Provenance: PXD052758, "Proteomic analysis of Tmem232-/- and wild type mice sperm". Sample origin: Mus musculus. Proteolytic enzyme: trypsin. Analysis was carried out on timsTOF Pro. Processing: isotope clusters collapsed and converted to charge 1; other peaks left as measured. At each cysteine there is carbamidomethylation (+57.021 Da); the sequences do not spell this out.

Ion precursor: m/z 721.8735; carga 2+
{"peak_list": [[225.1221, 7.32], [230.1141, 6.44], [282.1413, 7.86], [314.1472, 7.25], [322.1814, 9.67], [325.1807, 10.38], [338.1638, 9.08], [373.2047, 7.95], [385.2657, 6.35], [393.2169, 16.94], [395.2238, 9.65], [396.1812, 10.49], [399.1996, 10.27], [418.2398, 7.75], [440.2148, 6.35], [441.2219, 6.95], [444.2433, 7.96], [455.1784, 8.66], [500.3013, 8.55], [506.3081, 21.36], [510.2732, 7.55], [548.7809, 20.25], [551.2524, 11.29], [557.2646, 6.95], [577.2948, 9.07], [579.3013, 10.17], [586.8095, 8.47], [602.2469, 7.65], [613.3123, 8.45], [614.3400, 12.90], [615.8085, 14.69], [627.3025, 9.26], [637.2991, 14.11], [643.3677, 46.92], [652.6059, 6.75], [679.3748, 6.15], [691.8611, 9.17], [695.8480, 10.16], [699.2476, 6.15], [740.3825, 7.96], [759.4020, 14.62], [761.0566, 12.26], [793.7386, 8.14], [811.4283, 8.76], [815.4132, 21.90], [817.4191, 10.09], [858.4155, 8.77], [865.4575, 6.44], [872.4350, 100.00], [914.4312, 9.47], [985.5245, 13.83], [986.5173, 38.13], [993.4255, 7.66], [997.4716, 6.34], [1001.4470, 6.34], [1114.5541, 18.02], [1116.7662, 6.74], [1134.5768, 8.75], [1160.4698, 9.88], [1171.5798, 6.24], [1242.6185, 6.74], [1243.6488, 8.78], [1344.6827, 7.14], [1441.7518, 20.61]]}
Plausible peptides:
* VTAGELGGN(+0.98)HLAFR [very likely, 95%]
Mods: deamidation on N9; Precursor mass error: +0.7 ppm; Share of listed intensity explained: 40%; Backbone bonds with an ion: 10 of 13; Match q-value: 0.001; Protein: 3-oxoacyl-[acyl-carrier-protein] reductase (Cbr4, Q91VT4); Residues the ladder does not order: V1-T2, G8-N9, F13-R14
Fragment ions: y2 (322.1814), y3 (393.2169), y4 (506.3081), y5 (643.3677), y7 (815.4132), y8 (872.4350), y9 (985.5245), y10 (1114.5541), y11 (1171.5798), y12 (1242.6185), y10-18^2 (548.7809), y11-18^2 (577.2948), y12-17^2 (613.3123), b5-18 (440.2148), internal TAG (230.1141)